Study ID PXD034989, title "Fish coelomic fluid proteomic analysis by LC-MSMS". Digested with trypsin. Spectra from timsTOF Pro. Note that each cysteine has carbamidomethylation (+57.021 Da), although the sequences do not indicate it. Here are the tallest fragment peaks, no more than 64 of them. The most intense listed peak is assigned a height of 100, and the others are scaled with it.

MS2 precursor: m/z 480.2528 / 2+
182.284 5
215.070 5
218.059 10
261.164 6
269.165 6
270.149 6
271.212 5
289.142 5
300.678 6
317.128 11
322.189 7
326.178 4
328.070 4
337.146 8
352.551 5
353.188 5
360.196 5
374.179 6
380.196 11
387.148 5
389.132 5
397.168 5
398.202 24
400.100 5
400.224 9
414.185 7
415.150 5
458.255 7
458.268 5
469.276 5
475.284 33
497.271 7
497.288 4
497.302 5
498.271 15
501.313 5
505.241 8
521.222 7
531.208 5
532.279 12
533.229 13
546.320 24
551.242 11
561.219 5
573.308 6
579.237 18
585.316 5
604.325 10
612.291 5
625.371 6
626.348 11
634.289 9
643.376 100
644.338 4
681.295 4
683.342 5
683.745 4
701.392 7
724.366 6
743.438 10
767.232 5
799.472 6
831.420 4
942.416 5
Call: CGVPATQVK
Certainty: very likely
PTMs: only the fixed ones; Molecular formula: C40H70N12O13S; Monoisotopic mass: 958.4906 Da; Mass error: +0.5 ppm; Backbone bonds with an ion: 5 of 8; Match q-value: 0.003; Precursor neutral mass: 958.491 Da
Identified fragments:
y4	475.28
y5 +A	546.32
y6 +P	643.38
y6++	322.19
y8 +GV	799.47
b2 +CG	218.06
b3 +V	317.13
b4 +P	414.19
y4-NH3	458.26
y6-H2O	625.37
y6-NH3	626.35
internal PATQ	398.20
internal PATQV	497.27